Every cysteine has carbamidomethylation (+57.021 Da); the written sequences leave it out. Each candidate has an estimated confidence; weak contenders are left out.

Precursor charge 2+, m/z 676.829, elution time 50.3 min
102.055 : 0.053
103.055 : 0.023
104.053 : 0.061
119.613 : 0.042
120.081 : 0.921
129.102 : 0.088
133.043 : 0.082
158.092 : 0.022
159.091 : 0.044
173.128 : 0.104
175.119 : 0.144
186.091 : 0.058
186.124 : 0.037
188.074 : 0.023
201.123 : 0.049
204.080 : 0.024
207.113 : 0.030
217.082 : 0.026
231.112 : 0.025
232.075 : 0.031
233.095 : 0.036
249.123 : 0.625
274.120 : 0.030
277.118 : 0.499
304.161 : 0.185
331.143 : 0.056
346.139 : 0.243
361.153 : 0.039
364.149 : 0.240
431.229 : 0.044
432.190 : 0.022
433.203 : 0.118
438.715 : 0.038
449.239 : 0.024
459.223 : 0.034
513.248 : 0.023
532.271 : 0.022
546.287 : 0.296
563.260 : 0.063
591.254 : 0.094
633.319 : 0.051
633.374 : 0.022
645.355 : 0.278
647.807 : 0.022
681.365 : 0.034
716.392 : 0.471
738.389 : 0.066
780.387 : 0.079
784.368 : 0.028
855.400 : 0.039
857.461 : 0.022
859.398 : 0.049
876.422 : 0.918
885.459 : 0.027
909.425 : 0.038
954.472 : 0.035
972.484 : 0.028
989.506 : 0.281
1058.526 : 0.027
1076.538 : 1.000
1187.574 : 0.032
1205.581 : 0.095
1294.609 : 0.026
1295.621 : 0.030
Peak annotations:
102.055	imm. E
120.081	imm. F
133.043	imm. C(cam)
158.092	y1-NH3
173.128	internal SL-CO
175.119	y1
201.123	internal SL
204.080	internal CA-CO
217.082	internal ES
232.075	internal CA
249.123	a2
274.120	internal LC
277.118	b2
304.161	y2
331.143	internal CAV
346.139	b3-H2O
361.153	internal SLC
364.149	b3
432.190	internal SLCA
433.203	y3
438.715	y7++
459.223	b4-H2O
546.287	y4
645.355	y5
716.392	y6
859.398	y7-NH3
876.422	y7
972.484	y8-NH3
989.506	y8
1058.526	y9-H2O
1076.538	y9
1187.574	y10-H2O
1205.581	y10
Candidate: FESLCAVLEER
Confidence: almost certain, 99%
Modifications: only the fixed ones
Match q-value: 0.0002
Protein match: Tripartite motif-containing protein 54 (TRIM54, Q9BYV2)
Protein positions: 217-227
Taxon: Homo sapiens
Precursor neutral mass: 1351.643 Da
Stretches of unproven order: none
Probably mixed in: QREPGLGFSFEFTEQQK (3+, m/z 676.67): y4 532.271, y5 633.319, b6 681.365, b7 738.389, y6 780.387, b8 885.459, y7 909.425

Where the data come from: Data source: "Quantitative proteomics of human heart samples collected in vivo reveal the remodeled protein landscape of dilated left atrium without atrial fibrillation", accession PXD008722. The sample was prepared from Homo sapiens. enzyme=trypsin. Fragmentation: HCD; instrument: Q Exactive.